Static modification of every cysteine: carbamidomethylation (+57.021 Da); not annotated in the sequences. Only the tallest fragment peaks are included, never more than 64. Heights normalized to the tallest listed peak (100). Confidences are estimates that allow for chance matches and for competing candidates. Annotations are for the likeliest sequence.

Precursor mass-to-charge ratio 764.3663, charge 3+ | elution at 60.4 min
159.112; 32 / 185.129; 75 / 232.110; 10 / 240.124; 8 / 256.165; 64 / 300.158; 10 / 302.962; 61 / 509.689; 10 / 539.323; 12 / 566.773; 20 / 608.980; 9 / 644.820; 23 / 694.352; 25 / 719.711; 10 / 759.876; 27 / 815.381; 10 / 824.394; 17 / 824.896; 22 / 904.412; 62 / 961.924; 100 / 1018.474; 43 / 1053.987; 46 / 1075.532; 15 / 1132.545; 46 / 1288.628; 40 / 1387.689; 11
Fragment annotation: b2 185.129 | b3 256.165 | int ALD 300.158 | y11^2 566.773 | y13^2 644.820 | y14^2 694.352 | y15^2 759.876 | y16-H2O^2 815.381 | y16^2 824.394 | y16^2 M+1 824.896 | y17^2 904.412 | y18^2 961.924 | y19^2 1018.474 | y20^2 1053.987 | y10 1075.532 | y11 1132.545 | y13 1288.628 | y14 1387.689
Sequence: ALALDCEMVGVGPKGEESMAAR, 90%
PTMs: only the fixed ones
Formula: C94H159N27O33S3
Calculated monoisotopic mass: 2290.0756 Da
Precursor error: +0.7 ppm
Bonds covered: 10 of 21
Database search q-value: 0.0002
Organism: Homo sapiens
Measured neutral mass: 2290.077 Da
Residues whose order the peaks leave open: A1-L2, G10-V11, P13-R22

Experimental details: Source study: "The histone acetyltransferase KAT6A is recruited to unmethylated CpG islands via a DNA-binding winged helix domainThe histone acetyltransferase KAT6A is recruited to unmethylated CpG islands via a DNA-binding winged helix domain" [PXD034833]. This sample is of Homo sapiens origin. Cleavage enzyme: trypsin. Recorded with HCD fragmentation (instrument: Q Exactive HF).